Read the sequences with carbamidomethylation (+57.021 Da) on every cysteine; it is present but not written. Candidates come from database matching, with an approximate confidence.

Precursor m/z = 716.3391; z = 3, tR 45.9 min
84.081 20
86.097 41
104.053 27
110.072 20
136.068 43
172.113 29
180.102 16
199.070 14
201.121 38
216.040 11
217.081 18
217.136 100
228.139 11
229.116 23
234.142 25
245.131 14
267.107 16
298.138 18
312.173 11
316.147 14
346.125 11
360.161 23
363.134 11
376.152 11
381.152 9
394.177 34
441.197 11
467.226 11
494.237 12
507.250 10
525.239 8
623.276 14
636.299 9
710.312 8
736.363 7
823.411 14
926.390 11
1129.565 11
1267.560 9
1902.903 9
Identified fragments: 234.142 (y2); 394.177 (y3); 507.250 (y4); 636.299 (y5); 1129.565 (y9); 1902.903 (y16); 245.131 (b2); 360.161 (b3); 376.152 (y3-H2O); 217.136 (a2); 710.312 (precursor-H2O^3); 199.070 (internal-SE-H2O); 201.121 (internal-LS); 217.081 (internal-SE); 229.116 (internal-ID); 267.107 (internal-HE); 298.138 (internal-DLS-H2O); 316.147 (internal-DLS); 346.125 (internal-SEE); 381.152 (internal-HEN); 467.226 (internal-ESLH); 494.237 (internal-LHEN); 84.081 (imm. K-NH3); 86.097 (imm. L/I); 104.053 (imm. M); 110.072 (imm. H)
Interpretation: MIDLSEESLHENIEICSK
Estimated probability: 0.90
Chemical formula: C89H147N23O34S2
Monoisotopic mass: 2145.9922 Da
Precursor mass error: +1.5 ppm
Matched intensity: 72%
Bond coverage: 7 of 17
Observed mass: 2145.995 Da

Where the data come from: The proteins underwent trypsin digestion.